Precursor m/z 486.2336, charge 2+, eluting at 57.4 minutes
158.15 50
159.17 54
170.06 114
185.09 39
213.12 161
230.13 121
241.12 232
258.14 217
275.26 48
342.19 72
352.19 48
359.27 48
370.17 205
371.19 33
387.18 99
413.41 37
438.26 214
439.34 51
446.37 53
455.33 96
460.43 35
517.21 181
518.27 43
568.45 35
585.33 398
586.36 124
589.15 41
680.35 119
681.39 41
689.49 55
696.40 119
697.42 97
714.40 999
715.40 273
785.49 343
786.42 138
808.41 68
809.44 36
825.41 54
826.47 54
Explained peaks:
ion	m/z
a2	230.13
b2-NH3	241.12
b2	258.14
y2	275.26
a3	359.27
b3-NH3	370.17
b3-NH3 isotope	371.19
b3	387.18
y3	438.26
y3 isotope	439.34
y4	585.33
y4 isotope	586.36
y5-H2O	696.40
y5	714.40
y5 isotope	715.40
y6	785.49
y6 isotope	786.42
b6-NH3	808.41
b6-NH3 isotope	809.44
b6	825.41
Candidate sequences:
1. WAEFYQK (99%)
Calculated mass: 970.4549 Da
Mass error: -2.3 ppm
Share of listed intensity explained: 73%
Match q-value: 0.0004

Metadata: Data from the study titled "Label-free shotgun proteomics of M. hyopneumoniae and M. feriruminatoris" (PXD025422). The study's record names Mesomycoplasma hyopneumoniae 232 and Mycoplasma feriruminatoris. Experimental condition: strain: 232; material: cells; medium: Hayflick medium without glucose with 0.5% sodium pyruvate; time: 48 h growth. The digesting enzyme was trypsin. For these measurements the instrument was LTQ Orbitrap Velos and fragmentation was done by CID. Fragment tolerance: 0.5 m/z.